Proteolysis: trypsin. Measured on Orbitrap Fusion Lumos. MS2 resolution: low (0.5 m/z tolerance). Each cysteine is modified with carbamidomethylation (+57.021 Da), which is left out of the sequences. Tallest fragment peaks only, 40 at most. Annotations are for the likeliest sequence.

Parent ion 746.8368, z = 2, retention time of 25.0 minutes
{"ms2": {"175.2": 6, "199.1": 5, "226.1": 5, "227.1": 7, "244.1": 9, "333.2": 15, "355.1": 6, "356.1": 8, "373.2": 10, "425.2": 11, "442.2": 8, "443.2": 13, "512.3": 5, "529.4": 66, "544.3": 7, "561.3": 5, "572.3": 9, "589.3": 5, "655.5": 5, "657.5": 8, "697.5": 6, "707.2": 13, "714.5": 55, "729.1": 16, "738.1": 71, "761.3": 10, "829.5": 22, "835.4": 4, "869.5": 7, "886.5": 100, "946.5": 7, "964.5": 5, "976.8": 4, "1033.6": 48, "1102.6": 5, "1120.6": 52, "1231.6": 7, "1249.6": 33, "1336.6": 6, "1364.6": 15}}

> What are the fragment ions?
y1 +R = 175.2, y3 +SA = 333.2, y5 +PV = 529.4, y6 +Q = 657.5, y7 +G = 714.5, y8 +D = 829.5, y9 +G = 886.5, y10 +F = 1033.6, y11 +S = 1120.6, y12 +E = 1249.6, y13 +D = 1364.6, b2 +QD = 244.1, b3 +E = 373.2, b9 = 964.5, y5-NH3 = 512.3, y7-NH3 = 697.5, y9-NH3 = 869.5, y11-H2O = 1102.6, y12-H2O = 1231.6, b2-H2O = 226.1, b2-NH3 = 227.1, b3-H2O = 355.1, b3-NH3 = 356.1, b4-H2O = 442.2, b4-NH3 = 443.2, b5-H2O = 589.3, b7-H2O = 761.3, b9-H2O = 946.5, p-H2O++ = 738.1

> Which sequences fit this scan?
QDESFGDGQPVSAR
ID confidence: 0.99
Other contenders: none

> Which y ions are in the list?
y1, y3, y5, y6, y7, y8, y9, y10, y11, y12 and y13.